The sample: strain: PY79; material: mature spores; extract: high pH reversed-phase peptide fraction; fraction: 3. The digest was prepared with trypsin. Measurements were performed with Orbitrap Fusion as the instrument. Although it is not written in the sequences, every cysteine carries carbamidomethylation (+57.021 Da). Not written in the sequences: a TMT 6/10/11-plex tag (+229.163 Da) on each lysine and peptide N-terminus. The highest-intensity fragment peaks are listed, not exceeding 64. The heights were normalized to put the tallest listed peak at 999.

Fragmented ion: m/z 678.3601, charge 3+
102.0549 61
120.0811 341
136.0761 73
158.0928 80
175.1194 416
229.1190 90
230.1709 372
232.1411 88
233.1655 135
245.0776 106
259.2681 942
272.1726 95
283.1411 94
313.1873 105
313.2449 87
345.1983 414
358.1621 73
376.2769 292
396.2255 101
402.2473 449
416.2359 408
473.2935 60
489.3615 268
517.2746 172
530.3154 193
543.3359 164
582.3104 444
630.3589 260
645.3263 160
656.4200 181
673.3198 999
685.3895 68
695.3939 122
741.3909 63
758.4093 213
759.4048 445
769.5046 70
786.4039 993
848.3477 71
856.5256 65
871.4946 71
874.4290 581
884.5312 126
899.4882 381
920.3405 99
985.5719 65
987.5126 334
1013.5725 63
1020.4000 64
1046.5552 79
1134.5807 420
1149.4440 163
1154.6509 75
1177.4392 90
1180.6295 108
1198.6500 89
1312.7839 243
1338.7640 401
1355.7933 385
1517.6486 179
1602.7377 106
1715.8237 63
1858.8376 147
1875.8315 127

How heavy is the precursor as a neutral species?
2032.058 Da [(m/z − 1.00728) × 3].

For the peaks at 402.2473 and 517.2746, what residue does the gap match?
Delta = 115.0273; match: aspartate (D) (residue mass 115.0269).

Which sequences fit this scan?
1. N[Deamidated]APCLIFIDEIDAVGR 99%

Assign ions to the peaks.
b4 = 673.3198; b5 = 786.4039; y8 = 874.4290; y4 = 402.2473; y7 = 759.4048; y10 = 1134.5807; y1 = 175.1194; b1 = 345.1983; b2 = 416.2359; b6 = 899.4882; whole tag = 230.1709; imm F = 120.0811; y9 = 987.5126; y6 = 630.3589; a5 = 758.4093; y5 = 517.2746; a4 = 645.3263; internal DE = 245.0776; internal ID = 229.1190; y2 = 232.1411; y1-NH3 = 158.0928; b7 = 1046.5552; internal IDE = 358.1621; a6 = 871.4946; y7-H2O = 741.3909; imm E = 102.0549

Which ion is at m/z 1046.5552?
m/z 1046.5552 is assigned as b7, that is, the first 7 residues (NAPCLIF), charge 1+.

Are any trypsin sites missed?
The peptide contains none.